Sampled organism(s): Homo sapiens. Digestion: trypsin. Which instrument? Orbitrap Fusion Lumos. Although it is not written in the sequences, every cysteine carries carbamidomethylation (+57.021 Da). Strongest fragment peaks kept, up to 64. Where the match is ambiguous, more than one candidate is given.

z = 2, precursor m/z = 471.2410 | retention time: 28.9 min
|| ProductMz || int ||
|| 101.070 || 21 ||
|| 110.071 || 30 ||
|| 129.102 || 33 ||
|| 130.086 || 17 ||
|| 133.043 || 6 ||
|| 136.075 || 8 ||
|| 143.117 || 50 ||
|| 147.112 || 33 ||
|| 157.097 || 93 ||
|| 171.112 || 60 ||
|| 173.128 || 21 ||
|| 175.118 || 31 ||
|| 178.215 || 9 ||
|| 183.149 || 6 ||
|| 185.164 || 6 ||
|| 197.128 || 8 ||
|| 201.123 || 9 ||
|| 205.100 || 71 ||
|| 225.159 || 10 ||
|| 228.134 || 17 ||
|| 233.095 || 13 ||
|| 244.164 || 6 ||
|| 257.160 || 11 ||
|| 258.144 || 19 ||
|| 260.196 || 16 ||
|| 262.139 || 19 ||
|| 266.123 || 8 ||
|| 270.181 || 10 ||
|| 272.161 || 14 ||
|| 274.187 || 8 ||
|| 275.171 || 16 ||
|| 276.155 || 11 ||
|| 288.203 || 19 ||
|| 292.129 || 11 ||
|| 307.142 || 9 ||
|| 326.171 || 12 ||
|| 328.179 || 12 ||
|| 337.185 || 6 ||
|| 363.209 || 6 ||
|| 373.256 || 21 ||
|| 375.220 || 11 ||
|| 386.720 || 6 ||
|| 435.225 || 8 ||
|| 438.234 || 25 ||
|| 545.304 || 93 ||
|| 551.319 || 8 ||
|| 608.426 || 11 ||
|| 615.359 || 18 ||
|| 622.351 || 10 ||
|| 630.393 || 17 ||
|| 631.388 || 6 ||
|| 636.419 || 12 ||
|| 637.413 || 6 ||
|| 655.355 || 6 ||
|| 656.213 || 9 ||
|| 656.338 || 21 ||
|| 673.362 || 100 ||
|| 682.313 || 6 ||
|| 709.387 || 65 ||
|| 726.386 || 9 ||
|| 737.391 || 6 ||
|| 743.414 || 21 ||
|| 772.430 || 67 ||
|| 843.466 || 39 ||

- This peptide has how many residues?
  Its length is 8 residues.

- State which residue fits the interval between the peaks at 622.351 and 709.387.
  gap=87.036; residue=serine (S); residue mass=87.032

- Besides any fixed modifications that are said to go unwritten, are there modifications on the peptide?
  No modification to report.

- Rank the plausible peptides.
  TMSAIYQK
Estimated probability: 99%

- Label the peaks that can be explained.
  205.10  a2
709.39  y6
147.11  y1
129.10  y1-H2O
438.23  y3
101.07  imm. Q
258.14  y2-NH3
130.09  y1-NH3
275.17  y2
272.16  int SAI
233.10  b2
292.13  a3
257.16  y2-H2O
622.35  y5
136.08  imm. Y
551.32  y4
435.23  int SAIY
Likely co-fragmented peptide: VAVQGDVVR, 2+, precursor 471.77. Ions: b2 171.11, y1 175.12, b3 270.18, y2 274.19, y3 373.26, y5 545.30, y6 673.36, y7 772.43, y8 843.47